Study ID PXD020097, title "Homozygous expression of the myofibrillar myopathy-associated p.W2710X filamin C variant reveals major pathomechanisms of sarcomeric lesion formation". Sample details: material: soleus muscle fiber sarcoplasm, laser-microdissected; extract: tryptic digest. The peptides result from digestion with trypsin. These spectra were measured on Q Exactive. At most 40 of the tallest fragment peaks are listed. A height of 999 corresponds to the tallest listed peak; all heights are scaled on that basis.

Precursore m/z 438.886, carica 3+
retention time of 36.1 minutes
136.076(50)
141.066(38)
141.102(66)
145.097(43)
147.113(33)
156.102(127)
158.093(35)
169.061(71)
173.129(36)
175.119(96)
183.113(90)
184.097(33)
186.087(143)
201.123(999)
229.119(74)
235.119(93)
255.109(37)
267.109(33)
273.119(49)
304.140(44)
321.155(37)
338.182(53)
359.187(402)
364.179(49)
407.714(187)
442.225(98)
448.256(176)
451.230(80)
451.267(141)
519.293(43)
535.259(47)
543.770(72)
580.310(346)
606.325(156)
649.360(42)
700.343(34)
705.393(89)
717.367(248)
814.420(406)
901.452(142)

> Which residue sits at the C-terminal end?
The residue is arginine (R).

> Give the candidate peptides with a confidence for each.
{"DIANSPHELYR": "99%"}

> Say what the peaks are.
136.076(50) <Y immonium>
141.066(38) <n/a>
141.102(66) <n/a>
145.097(43) <n/a>
147.113(33) <n/a>
156.102(127) <n/a>
158.093(35) <y(1)-NH3>
169.061(71) <n/a>
173.129(36) <n/a>
175.119(96) <y(1)>
183.113(90) <n/a>
184.097(33) <n/a>
186.087(143) <internal AN>
201.123(999) <a(2)>
229.119(74) <b(2)>
235.119(93) <internal PH>
255.109(37) <internal ANS-H2O>
267.109(33) <internal HE>
273.119(49) <internal ANS>
304.140(44) <n/a>
321.155(37) <y(2)-NH3>
338.182(53) <y(2)>
359.187(402) <y(5)^2>
364.179(49) <n/a>
407.714(187) <y(6)^2>
442.225(98) <y(7)-H2O^2>
448.256(176) <n/a>
451.230(80) <y(7)^2>
451.267(141) <y(3)>
519.293(43) <n/a>
535.259(47) <y(9)-NH3^2>
543.770(72) <y(9)^2>
580.310(346) <y(4)>
606.325(156) <n/a>
649.360(42) <n/a>
700.343(34) <y(5)-NH3>
705.393(89) <n/a>
717.367(248) <y(5)>
814.420(406) <y(6)>
901.452(142) <y(7)>

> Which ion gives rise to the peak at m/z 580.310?
m/z 580.310 is y(4): the last 4 residues (ELYR), charge 1+.

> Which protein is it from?
Collagen alpha-2(VI) chain (Col6a2, Q02788), residues 218 to 228.

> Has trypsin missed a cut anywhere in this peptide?
No, none.